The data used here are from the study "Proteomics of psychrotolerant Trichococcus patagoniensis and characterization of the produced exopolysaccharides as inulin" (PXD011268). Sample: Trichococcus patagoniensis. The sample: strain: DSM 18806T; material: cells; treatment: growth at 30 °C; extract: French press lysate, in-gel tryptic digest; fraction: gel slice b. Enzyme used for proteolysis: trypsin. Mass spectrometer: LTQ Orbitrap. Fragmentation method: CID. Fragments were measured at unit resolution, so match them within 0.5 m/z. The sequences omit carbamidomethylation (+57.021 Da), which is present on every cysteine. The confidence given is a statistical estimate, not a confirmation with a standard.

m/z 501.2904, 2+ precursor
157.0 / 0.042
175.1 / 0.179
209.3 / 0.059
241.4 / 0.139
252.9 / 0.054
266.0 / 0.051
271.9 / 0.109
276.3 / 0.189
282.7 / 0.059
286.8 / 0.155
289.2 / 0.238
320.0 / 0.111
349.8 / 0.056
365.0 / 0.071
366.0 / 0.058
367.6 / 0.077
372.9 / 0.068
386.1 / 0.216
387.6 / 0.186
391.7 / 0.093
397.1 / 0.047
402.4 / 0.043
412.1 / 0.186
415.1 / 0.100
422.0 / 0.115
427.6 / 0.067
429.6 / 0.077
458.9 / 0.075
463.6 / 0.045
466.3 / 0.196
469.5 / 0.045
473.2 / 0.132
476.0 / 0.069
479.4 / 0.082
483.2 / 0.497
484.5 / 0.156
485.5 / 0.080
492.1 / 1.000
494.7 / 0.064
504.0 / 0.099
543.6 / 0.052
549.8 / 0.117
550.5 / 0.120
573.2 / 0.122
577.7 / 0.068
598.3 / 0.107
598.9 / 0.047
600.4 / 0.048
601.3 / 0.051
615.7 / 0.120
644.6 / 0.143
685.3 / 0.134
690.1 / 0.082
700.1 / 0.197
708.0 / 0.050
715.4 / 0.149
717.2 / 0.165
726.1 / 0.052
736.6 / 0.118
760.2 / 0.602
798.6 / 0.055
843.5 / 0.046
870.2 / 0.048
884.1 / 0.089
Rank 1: SAGANVILTR
How sure: high
Formula: C42H76N14O14
Precursor mass error: -0.3 ppm
Cleavages seen: 5 of 9
From protein: N-acetylmuramoyl-L-alanine amidase (C8U37_10944, A0A2T5IKC5)
Species: Trichococcus patagoniensis
Observed mass: 1000.566 Da
Order not shown by the fragments: S1-A2, G3-A4, V6-L8
Interpreted peaks:
mz,ion
175.1,y1
276.3,y2
483.2,b6-17
492.1,precursor-18^2
601.3,y5
715.4,y6
843.5,y8